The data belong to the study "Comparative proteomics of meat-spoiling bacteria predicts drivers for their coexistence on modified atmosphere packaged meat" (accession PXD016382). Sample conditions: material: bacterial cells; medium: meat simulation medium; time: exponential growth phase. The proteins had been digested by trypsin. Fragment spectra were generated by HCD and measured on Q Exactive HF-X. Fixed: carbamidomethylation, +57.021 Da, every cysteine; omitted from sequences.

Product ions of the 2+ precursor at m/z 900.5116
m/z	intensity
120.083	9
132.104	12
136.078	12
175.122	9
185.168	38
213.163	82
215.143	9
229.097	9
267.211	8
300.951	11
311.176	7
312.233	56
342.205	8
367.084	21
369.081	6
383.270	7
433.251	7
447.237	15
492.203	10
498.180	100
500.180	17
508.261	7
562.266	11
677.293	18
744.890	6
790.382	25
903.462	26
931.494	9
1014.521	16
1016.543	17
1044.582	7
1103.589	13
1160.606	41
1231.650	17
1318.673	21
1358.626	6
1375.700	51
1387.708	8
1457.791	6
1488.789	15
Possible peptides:
- LVVIGSAGSLLLDDNGTR - firm
Mods: none; Calculated monoisotopic mass: 1798.9789 Da; Bonds covered: 14 of 17; Species: Brochothrix thermosphacta; Neutral mass: 1799.009 Da; Residues whose order the peaks leave open: L1-V2, N15-T17
Identified fragments:
175.12 → y1+
447.24 → y4+
562.27 → y5+
677.29 → y6+
790.38 → y7+
903.46 → y8+
1016.54 → y9+
1103.59 → y10+
1160.61 → y11+
1231.65 → y12+
1318.67 → y13+
1375.70 → y14+
1488.79 → y15+
744.89 → y15++
213.16 → b2+
312.23 → b3+
185.17 → a2+
342.21 → int LLD